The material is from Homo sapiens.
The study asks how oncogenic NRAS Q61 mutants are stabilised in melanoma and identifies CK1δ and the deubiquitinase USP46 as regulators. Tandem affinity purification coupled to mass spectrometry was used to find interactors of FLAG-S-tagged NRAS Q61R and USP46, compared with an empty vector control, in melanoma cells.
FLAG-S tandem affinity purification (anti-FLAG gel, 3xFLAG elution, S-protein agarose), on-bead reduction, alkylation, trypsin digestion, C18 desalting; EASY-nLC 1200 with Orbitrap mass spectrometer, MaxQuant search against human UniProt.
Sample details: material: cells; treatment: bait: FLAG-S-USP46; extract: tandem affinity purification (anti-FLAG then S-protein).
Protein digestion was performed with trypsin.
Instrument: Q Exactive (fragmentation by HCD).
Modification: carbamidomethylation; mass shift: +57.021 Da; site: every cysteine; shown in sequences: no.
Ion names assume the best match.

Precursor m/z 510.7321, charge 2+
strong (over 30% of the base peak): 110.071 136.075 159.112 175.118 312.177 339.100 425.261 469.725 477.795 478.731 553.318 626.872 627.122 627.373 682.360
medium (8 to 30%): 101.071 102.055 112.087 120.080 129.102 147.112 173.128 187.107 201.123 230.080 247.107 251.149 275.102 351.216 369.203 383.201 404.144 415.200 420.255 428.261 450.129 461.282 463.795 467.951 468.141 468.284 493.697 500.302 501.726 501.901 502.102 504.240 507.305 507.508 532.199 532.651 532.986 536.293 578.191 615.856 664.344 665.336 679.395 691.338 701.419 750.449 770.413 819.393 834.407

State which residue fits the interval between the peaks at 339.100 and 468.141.
They sit 129.041 apart, and that matches glutamate (E) (residue mass 129.043).

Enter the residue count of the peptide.
Residue count: 7.

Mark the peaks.
y1 +R 175.118
y2 +H 312.177
y3 +L 425.261
y4 +Q 553.318
y5 +E 682.360
y6++ +M(+15.99) 415.200
b2 +(+27.99)-YM(+15.99) 339.100
b3 +E 468.141
y4-NH3 536.293
y5-H2O 664.344
y5-NH3 665.336
y6-CH4SO++ 383.201
b2-CH4SO 275.102
b3-CH4SO 404.144
b3-H2O 450.129
b4-CH4SO 532.199
b4-H2O 578.191
precursor-CH4SO++ 478.731
precursor-H2O++ 501.726
Imm-Q 101.071
Imm-E 102.055
Imm-H 110.071
Imm-R-NH3 112.087
Imm-Y 136.075

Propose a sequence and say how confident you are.
1) (+27.99)-YM(+15.99)EQLHR: 0.85

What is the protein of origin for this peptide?
Ubiquitin carboxyl-terminal hydrolase 46 (USP46, P62068), residues 260 to 266.

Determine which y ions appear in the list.
y1, y2, y3, y4, y5 and y6.